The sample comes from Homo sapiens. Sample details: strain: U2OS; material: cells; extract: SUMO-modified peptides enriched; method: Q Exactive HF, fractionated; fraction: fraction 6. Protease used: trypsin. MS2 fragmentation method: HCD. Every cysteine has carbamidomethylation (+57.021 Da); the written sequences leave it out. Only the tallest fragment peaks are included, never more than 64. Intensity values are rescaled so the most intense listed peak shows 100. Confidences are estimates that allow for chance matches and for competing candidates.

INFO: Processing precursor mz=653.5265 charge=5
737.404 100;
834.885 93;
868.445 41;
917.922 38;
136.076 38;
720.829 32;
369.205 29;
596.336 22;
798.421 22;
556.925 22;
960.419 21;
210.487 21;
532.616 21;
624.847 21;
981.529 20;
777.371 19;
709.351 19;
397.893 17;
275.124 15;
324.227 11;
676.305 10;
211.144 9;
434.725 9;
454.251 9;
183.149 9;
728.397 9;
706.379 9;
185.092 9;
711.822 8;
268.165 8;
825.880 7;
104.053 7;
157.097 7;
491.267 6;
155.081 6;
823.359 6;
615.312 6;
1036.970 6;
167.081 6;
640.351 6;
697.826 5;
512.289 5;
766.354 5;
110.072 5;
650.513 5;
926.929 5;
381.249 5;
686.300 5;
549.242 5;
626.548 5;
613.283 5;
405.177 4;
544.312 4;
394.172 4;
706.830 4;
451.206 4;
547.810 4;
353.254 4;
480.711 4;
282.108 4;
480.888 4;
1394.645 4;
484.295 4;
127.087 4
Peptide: HHHHHHHPPAGSALDPSYGPLLMPSVHAAR
Estimated confidence: 99%
PTMs: none; Theoretical neutral mass: 3262.5856 Da; Precursor error: +3.2 ppm; Bond coverage: 18 of 29; Protein: Transcription cofactor vestigial-like protein 3 (VGLL3, A8MV65); Location: 242-271; Taxon: Homo sapiens; Residues whose order the peaks leave open: P8-A10, G11-A13, P16-S17, S25-V26, H27-R30
Annotation: 104.05: M immonium | 110.07: H immonium | 127.09: int GP-CO | 136.08: Y immonium | 155.08: int GP | 157.10: int PS-CO | 167.08: int PS-H2O | 183.15: int PL-CO | 185.09: int PS | 211.14: int PL | 268.17: int GPL | 275.12: b2 | 324.23: int PLL | 369.21: y7++ | 381.25: int GPLL | 394.17: b3-H2O | 397.89: y11+++ | 405.18: int PSYG | 434.73: y8++ | 454.25: y4 | 480.71: b7++ | 480.89: b13+++ | 491.27: y9++ | 532.62: y15+++ | 547.81: y10++ | 549.24: b4 | 556.93: b15+++ | 596.34: y11++ | 613.28: b10++ | 615.31: int PSYGPL | 624.85: y12++ | 640.35: y6 | 676.31: b12-H2O++ | 686.30: b5 | 706.38: y13++ | 711.82: b13-H2O++ | 720.83: b13++ | 737.40: y7 | 777.37: b14++ | 798.42: y15++ | 823.36: b6 | 825.88: b15-H2O++ | 834.89: b15++ | 868.45: y8 | 917.92: b17-H2O++ | 926.93: b17++ | 960.42: b7 | 981.53: y9 | 1036.97: b19++